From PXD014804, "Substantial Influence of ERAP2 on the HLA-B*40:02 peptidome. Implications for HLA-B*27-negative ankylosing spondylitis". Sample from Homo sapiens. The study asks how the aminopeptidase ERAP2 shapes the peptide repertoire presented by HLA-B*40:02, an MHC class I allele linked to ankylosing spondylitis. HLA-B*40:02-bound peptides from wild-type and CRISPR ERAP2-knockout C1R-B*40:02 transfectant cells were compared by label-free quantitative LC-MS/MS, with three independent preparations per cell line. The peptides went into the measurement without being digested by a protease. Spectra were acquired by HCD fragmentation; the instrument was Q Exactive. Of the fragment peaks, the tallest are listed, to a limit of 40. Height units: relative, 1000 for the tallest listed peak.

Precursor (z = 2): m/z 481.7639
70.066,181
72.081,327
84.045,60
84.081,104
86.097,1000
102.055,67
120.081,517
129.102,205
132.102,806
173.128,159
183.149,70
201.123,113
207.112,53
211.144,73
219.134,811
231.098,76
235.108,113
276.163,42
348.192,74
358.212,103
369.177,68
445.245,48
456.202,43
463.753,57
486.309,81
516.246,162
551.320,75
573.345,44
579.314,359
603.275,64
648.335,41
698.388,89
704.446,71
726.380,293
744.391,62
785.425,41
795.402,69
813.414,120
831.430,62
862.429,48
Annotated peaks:
| m/z | ion |
|---|---|
| 70.066 | Imm-P |
| 84.045 | Imm-E-H2O |
| 84.081 | Imm-K-NH3 |
| 86.097 | Imm-L/I |
| 102.055 | a1 |
| 120.081 | Imm-F |
| 132.102 | y1 |
| 183.149 | internal PI-CO |
| 201.123 | y2-H2O |
| 207.112 | internal FS-CO |
| 211.144 | internal PI |
| 219.134 | y2 |
| 231.098 | a2 |
| 235.108 | internal FS |
| 348.192 | y3-H2O |
| 358.212 | internal PIF |
| 369.177 | b3-H2O |
| 445.245 | internal PIFS |
| 486.309 | internal KPIF |
| 579.314 | b5-H2O |
| 726.380 | b6-H2O |
| 744.391 | b6 |
| 813.414 | b7-H2O |
| 831.430 | b7 |
Match: EEKPIFSL [0.90]
Mods: none
Theoretical neutral mass: 961.5120 Da
Mass error: +1.2 ppm
Bond coverage: 2 of 7
Source protein: ATP synthase F(1) complex subunit gamma, mitochondrial (ATP5F1C, P36542)
Position in protein: 199-206
Measured neutral mass: 961.513 Da
Order not shown by the fragments: E1-F6